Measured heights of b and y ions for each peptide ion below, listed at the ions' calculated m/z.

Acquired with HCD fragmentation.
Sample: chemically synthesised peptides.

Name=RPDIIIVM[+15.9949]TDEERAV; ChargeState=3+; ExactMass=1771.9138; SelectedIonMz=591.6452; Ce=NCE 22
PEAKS
118.086 = 9 "y1"
189.123 = 6 "y2"
298.182 = 4 "b5++"
345.224 = 5 "y3"
354.724 = 33 "b6++"
404.258 = 60 "b7++"
410.196 = 19 "y7++"
474.267 = 19 "y4"
477.776 = 81 "b8++"
482.272 = 11 "b4"
483.713 = 47 "y8++"
528.299 = 22 "b9++"
533.248 = 54 "y9++"
585.813 = 17 "b10++"
589.790 = 10 "y10++"
595.356 = 56 "b5"
603.310 = 32 "y5"
650.334 = 7 "b11++"
708.440 = 100 "b6"
718.337 = 45 "y6"
792.906 = 10 "b13++"
807.509 = 55 "b7"
819.384 = 86 "y7"
828.425 = 24 "b14++"
954.544 = 13 "b8"
966.420 = 47 "y8"
1065.488 = 16 "y9"

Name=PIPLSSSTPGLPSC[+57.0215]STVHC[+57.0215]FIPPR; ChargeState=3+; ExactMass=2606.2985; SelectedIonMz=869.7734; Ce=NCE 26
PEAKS
175.119 = 2 "y1"
211.144 = 29 "b2"
308.197 = 2 "b3"
369.224 = 32 "y3"
421.281 = 2 "b4"
463.737 = 3 "y7++"
779.369 = 40 "y13++"
789.408 = 6 "y6"
864.421 = 7 "y15++"
912.948 = 100 "y16++"
926.466 = 10 "y7"
963.472 = 19 "y17++"
1006.988 = 12 "y18++"
1050.504 = 15 "y19++"
1094.020 = 32 "y20++"
1150.562 = 10 "y21++"
1199.088 = 46 "y22++"
1557.730 = 14 "y13"
1824.888 = 5 "y16"

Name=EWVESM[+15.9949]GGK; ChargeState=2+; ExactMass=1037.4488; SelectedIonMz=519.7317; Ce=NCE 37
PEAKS
147.113 = 10 "y1"
204.134 = 15 "y2"
261.156 = 52 "y3"
316.129 = 16 "b2"
362.171 = 3 "y7++"
408.191 = 18 "y4"
495.223 = 82 "y5"
624.266 = 100 "y6"
723.334 = 63 "y7"

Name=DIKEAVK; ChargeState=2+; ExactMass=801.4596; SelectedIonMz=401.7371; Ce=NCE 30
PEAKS
147.113 = 53 "y1"
229.118 = 9 "b2"
246.181 = 10 "y2"
287.682 = 13 "y5++"
317.218 = 17 "y3"
344.224 = 50 "y6++"
357.213 = 3 "b3"
446.261 = 43 "y4"
486.256 = 9 "b4"
557.293 = 20 "b5"
574.356 = 100 "y5"
656.361 = 8 "b6"
687.440 = 3 "y6"

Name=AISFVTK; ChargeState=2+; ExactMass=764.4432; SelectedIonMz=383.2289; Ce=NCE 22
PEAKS
147.113 = 2 "y1"
185.128 = 21 "b2"
247.652 = 1 "y4++"
248.160 = 8 "y2"
272.160 = 1 "b3"
291.168 = 1 "y5++"
347.229 = 4 "y3"
347.710 = 3 "y6++"
419.229 = 1 "b4"
494.297 = 4 "y4"
518.297 = 1 "b5"
581.329 = 100 "y5"
619.345 = 1 "b6"
694.413 = 3 "y6"

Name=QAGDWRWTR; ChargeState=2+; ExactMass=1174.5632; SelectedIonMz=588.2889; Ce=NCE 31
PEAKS
175.119 = 16 "y1"
200.103 = 3 "b2"
257.124 = 1 "b3"
276.167 = 4 "y2"
372.151 = 1 "b4"
402.717 = 100 "y5++"
460.230 = 2 "y6++"
462.246 = 9 "y3"
488.741 = 2 "y7++"
524.260 = 1 "y8++"
714.332 = 1 "b6"
804.426 = 4 "y5"
976.475 = 1 "y7"
1001.459 = 5 "b8"

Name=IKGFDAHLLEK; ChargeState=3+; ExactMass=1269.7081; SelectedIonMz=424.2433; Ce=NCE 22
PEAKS
147.113 = 10 "y1"
242.186 = 10 "b2"
251.665 = 1 "y4++"
276.155 = 4 "y2"
281.155 = 1 "b5++"
299.208 = 1 "b3"
316.674 = 1 "b6++"
320.195 = 5 "y5++"
355.713 = 43 "y6++"
385.203 = 7 "b7++"
389.239 = 5 "y3"
413.227 = 7 "y7++"
441.745 = 3 "b8++"
446.276 = 1 "b4"
486.761 = 3 "y8++"
498.287 = 2 "b9++"
502.324 = 8 "y4"
515.272 = 100 "y9++"
561.303 = 8 "b5"
562.809 = 5 "b10++"
579.319 = 37 "y10++"
632.340 = 1 "b6"
639.382 = 2 "y5"
710.420 = 2 "y6"
769.399 = 1 "b7"
825.446 = 4 "y7"
882.483 = 1 "b8"
972.515 = 1 "y8"
1029.536 = 1 "y9"

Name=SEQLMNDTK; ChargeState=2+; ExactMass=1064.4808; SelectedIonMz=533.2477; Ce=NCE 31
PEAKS
147.113 = 14 "y1"
217.082 = 70 "b2"
248.160 = 59 "y2"
304.639 = 3 "y5++"
345.140 = 43 "b3"
363.187 = 22 "y3"
425.210 = 2 "y7++"
458.225 = 9 "b4"
477.230 = 50 "y4"
608.271 = 100 "y5"
721.355 = 96 "y6"
849.413 = 57 "y7"

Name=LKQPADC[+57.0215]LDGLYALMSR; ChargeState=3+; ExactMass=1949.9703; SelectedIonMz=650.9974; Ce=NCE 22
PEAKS
175.119 = 9 "y1"
242.186 = 15 "b2"
262.151 = 12 "y2"
370.245 = 10 "b3"
370.692 = 18 "y6++"
393.191 = 29 "y3"
427.234 = 5 "y7++"
463.742 = 7 "b8++"
506.276 = 43 "y4"
521.255 = 11 "b9++"
538.335 = 18 "b5"
549.766 = 14 "b10++"
577.313 = 78 "y5"
606.308 = 35 "b11++"
653.362 = 7 "b6"
687.840 = 22 "b12++"
723.358 = 20 "b13++"
740.376 = 100 "y6"
779.900 = 6 "b14++"
791.374 = 25 "y14++"
845.421 = 9 "b15++"
910.482 = 18 "y8"
1025.508 = 16 "y9"
1041.503 = 11 "b9"
1098.525 = 11 "b10"
1211.609 = 20 "b11"

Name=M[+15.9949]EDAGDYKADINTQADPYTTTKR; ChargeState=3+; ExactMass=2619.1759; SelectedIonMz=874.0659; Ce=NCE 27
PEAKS
175.119 = 6 "y1"
277.085 = 23 "b2"
303.214 = 1 "y2"
392.112 = 21 "b3"
404.262 = 3 "y3"
433.740 = 66 "y7++"
463.149 = 12 "b4"
491.254 = 10 "y8++"
505.309 = 4 "y4"
520.171 = 2 "b5"
526.772 = 6 "y9++"
556.714 = 5 "b10++"
590.801 = 5 "y10++"
606.357 = 9 "y5"
613.256 = 2 "b11++"
635.198 = 8 "b6"
641.325 = 10 "y11++"
670.277 = 5 "b12++"
698.347 = 7 "y12++"
720.801 = 12 "b13++"
754.889 = 7 "y13++"
769.420 = 5 "y6"
784.830 = 9 "b14++"
798.261 = 5 "b7"
820.349 = 7 "b15++"
847.921 = 6 "y15++"
866.473 = 100 "y7"
877.862 = 12 "b16++"
911.968 = 5 "y16++"
926.356 = 3 "b8"
981.500 = 36 "y8"
993.500 = 14 "y17++"
997.393 = 3 "b9"
1051.013 = 4 "y18++"
1052.537 = 39 "y9"
1079.524 = 19 "y19++"
1112.420 = 9 "b10"
1115.043 = 13 "y20++"
1172.556 = 20 "y21++"
1180.596 = 11 "y10"
1225.504 = 9 "b11"
1237.078 = 3 "y22++"
1281.643 = 7 "y11"
1339.547 = 5 "b12"
1395.686 = 4 "y12"
1440.595 = 4 "b13"
1568.653 = 1 "b14"
1639.690 = 1 "b15"
1694.834 = 1 "y15"
1754.717 = 7 "b16"

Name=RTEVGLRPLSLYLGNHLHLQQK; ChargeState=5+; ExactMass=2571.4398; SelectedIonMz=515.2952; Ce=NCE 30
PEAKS
147.113 = 6 "y1"
258.661 = 1 "y4++"
275.171 = 6 "y2"
327.190 = 1 "y5++"
358.865 = 1 "y9+++"
370.552 = 1 "b10+++"
383.732 = 1 "y6++"
387.199 = 10 "b3"
396.560 = 11 "y10+++"
403.230 = 4 "y3"
406.741 = 5 "b7++"
450.914 = 5 "y11+++"
452.262 = 9 "y7++"
455.267 = 1 "b8++"
486.267 = 1 "b4"
500.296 = 1 "b13+++"
509.283 = 6 "y8++"
511.809 = 14 "b9++"
516.314 = 10 "y4"
537.794 = 68 "y9++"
543.289 = 2 "b5"
555.325 = 75 "b10++"
594.336 = 67 "y10++"
611.867 = 100 "b11++"
653.373 = 11 "y5"
675.867 = 28 "y11++"
677.393 = 2 "y17+++"
693.399 = 44 "b12++"
696.401 = 3 "y18+++"
732.410 = 2 "y12++"
766.457 = 5 "y6"
903.516 = 1 "y7"
1074.580 = 1 "y9"

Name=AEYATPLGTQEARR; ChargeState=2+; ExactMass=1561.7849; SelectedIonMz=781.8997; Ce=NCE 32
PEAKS
175.119 = 27 "y1"
201.087 = 25 "b2"
364.150 = 40 "b3"
402.257 = 12 "y3"
409.217 = 4 "y7++"
435.187 = 23 "b4"
514.286 = 57 "y9++"
531.300 = 2 "y4"
536.235 = 10 "b5"
564.810 = 20 "y10++"
600.328 = 15 "y11++"
659.358 = 2 "y5"
681.860 = 100 "y12++"
746.372 = 10 "b7"
746.381 = 10 "y13++"
817.427 = 8 "y7"
930.512 = 4 "y8"
1027.564 = 48 "y9"
1128.612 = 9 "y10"
1199.649 = 6 "y11"
1362.712 = 2 "y12"
1388.680 = 14 "b13"